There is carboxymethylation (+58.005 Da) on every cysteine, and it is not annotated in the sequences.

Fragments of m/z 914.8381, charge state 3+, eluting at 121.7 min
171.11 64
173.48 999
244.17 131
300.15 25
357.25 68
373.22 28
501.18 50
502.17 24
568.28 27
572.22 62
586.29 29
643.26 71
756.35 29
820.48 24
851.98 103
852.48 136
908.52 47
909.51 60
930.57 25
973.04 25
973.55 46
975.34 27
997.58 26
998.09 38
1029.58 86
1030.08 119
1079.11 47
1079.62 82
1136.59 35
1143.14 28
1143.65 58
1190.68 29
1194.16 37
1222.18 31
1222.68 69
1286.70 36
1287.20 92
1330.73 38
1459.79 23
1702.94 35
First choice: VAEGTQVLELPFKGDDITM(+15.99)VLILPK
Estimated confidence: confident, 99%
Mods: oxidation on M19
Precursor error: -0.0 ppm
Intensity explained: 51%
Cleavages seen: 12 of 24
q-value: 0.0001
Neutral mass: 2741.492 Da
Assignments: 244.17 = y2, 357.25 = y3, 930.57 = y8, 1330.73 = y12, 1702.94 = y15, 851.98 = y15++, 908.52 = y16++, 973.04 = y17++, 1029.58 = y18++, 1079.11 = y19++, 1143.14 = y20++, 1222.18 = y22++, 1286.70 = y23++, 171.11 = b2, 300.15 = b3, 586.29 = b6, 997.58 = y18-CH4SO++, 568.28 = b6-H2O, 373.22 = internal PFK, 852.48 = y15++ 13C, 973.55 = y17++ 13C, 998.09 = y18-CH4SO++ 13C, 1030.08 = y18++ 13C, 1079.62 = y19++ 13C, 1143.65 = y20++ 13C, 1222.68 = y22++ 13C, 1287.20 = y23++ 13C

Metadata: The sample derives from Sus scrofa. Sample details: material: small intestinal submucosa; treatment: decellularized (commercial). The digesting enzyme was trypsin. MS instrument: Orbitrap Fusion.